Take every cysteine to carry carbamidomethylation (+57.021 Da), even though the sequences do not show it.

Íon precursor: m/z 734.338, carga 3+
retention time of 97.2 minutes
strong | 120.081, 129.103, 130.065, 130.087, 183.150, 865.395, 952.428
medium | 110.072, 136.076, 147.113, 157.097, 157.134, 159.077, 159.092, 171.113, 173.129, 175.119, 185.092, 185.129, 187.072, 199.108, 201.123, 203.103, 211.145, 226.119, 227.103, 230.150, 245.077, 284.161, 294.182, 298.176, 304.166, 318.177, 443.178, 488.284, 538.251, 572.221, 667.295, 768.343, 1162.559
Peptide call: TKDYDWTEPLSPTEDEFK (99%)
Modifications: none | Molecular formula: C99H141N21O36 | Theoretical neutral mass: 2199.9848 Da | Bond coverage: 9 of 17
Annotation: 120.081 -> imm(F), 129.103 -> y1-H2O, 130.087 -> y1-NH3, 136.076 -> imm(Y), 147.113 -> y1, 159.092 -> imm(W), 230.150 -> b2, 294.182 -> y2, 298.176 -> int PLS, 443.178 -> int PTED, 538.251 -> y4, 572.221 -> int PTEDE, 667.295 -> y5, 768.343 -> y6, 865.395 -> y7, 952.428 -> y8, 1162.559 -> y10

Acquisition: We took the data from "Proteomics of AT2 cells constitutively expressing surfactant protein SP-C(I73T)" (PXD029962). The origin of the sample is Mus musculus. AT2 cells isolated, proteins extracted by MPLEx, reduced, alkylated, trypsin digested, C18 desalted; nanoLC (70 cm C18) on Q Exactive HF-X, data-dependent HCD, label-free. Sample conditions: strain: C57BL/6J; material: isolated lung alveolar type 2 cells; genotype: Sftpc I73T knock-in (I73T/CreERT). Enzymatic digestion was performed using trypsin. The experiment used HCD for fragmentation.